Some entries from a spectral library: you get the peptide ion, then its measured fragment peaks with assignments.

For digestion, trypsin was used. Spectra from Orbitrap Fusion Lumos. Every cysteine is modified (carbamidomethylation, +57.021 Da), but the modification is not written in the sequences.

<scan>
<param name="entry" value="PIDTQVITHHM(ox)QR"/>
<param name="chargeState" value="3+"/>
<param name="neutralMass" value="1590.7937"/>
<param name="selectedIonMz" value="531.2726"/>
<Mz>136.075 147.110 155.080 173.126 175.117 183.147 186.122 201.122 211.141 217.080 230.112 244.161 303.141 303.176 320.167 326.167 327.128 329.177 331.122 345.136 362.663 386.214 413.191 427.209 444.202 450.209 469.728 487.274 503.265 510.268 519.264 522.229 523.264 555.268 557.286 557.795 574.780 583.292 587.261 588.271 601.820 633.813 646.324 648.344 650.822 654.343 658.330 659.325 682.321 682.821 683.313 691.325 715.865 724.319 739.354 747.863 761.367 825.363 874.444 938.447 973.523 1037.525 1038.510 1437.101</Mz>
<relInt>65 137 49 281 178 999 62 80 189 46 81 51 163 68 199 159 99 62 75 176 60 103 86 57 187 91 106 49 575 54 105 110 196 121 93 48 53 81 240 78 127 209 90 56 61 93 55 396 104 124 71 508 180 152 67 279 292 318 207 215 91 61 57 53</relInt>
<annotation>"" "" "" "" "y1" "a2" "" "" "b2" "DT internal" "TQ internal" "" "" "y2" "" "b3" "DTQ-H2O internal" "TQV internal" "" "DTQ internal" "y5²⁺" "" "y6²⁺" "b4" "DTQV internal" "y3" "y7²⁺" "" "b9²⁺" "" "y8²⁺" "" "y4-CH4SO" "b5" "" "" "y9-NH3²⁺" "y9²⁺" "y4" "" "" "y10²⁺" "" "" "" "b6" "" "y11-CH4SO²⁺" "y11-H2O²⁺" "y11-NH3²⁺" "" "y11²⁺" "y12-CH4SO²⁺" "y5" "y12-NH3²⁺" "y12²⁺" "y6-CH4SO" "y6" "" "y7" "y8-CH4SO" "y8" "" ""</annotation>
</scan>
Confidence: probable

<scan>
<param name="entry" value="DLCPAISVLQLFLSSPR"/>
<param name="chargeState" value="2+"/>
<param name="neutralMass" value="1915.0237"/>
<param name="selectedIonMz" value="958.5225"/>
<Mz>169.097 201.123 229.118 254.188 272.170 282.181 285.153 329.127 359.204 389.149 402.162 446.238 531.212 559.318 706.391 819.472 947.535 1060.613 1159.661 1246.714 1359.781 1360.817 1527.889</Mz>
<relInt>246 347 204 79 93 147 101 216 124 289 123 110 120 175 112 254 300 488 316 999 237 202 769</relInt>
<annotation>"PA internal" "a2" "b2" "" "y2" "PAI internal" "" "CPA internal" "y3" "b3" "" "y4" "" "y5" "y6" "y7" "y8" "y9" "" "y11" "y12" "" "y14"</annotation>
</scan>
Confidence: secure